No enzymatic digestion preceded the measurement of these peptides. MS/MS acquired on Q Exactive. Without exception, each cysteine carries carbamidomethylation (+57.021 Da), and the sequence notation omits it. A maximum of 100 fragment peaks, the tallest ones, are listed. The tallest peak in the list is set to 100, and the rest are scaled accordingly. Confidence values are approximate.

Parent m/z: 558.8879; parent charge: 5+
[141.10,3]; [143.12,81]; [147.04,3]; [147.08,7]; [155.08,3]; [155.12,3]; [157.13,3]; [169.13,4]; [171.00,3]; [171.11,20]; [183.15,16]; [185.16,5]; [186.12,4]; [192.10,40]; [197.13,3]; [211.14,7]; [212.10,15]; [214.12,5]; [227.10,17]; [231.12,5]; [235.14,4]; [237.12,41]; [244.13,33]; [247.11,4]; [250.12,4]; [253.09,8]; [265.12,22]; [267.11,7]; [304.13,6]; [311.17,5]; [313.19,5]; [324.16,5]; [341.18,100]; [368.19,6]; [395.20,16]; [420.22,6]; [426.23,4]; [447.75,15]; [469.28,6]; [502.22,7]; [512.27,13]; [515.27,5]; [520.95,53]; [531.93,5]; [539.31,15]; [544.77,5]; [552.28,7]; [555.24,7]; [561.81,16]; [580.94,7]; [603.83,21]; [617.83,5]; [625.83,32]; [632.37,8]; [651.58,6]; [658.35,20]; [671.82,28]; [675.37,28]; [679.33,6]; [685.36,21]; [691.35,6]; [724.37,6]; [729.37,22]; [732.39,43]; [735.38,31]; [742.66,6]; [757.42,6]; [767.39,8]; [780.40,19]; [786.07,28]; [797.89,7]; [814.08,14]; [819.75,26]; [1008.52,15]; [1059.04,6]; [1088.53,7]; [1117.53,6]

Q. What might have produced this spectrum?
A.
- AVYTGLNTRSQETYETLKHEKPPQ	almost certain, 99%

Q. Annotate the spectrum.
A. a2 (143.12) | y1 (147.08) | b2 (171.11) | y2-NH3 (227.10) | y4^2 (235.14) | internal-YT-CO (237.12) | y2 (244.13) | internal-YT-H2O (247.11) | internal-YT (265.12) | internal-HE (267.11) | y3-NH3 (324.16) | y3 (341.18) | y6^2 (368.19) | internal-KHE (395.20) | y4 (469.28) | y9^2 (539.31) | y10^2 (603.83) | y11^2 (685.36) | y17^3 (691.35) | y18^3 (729.37) | y6 (735.38) | y20^3 (786.07) | y21^3 (819.75) | b19-NH3^2 (1088.53)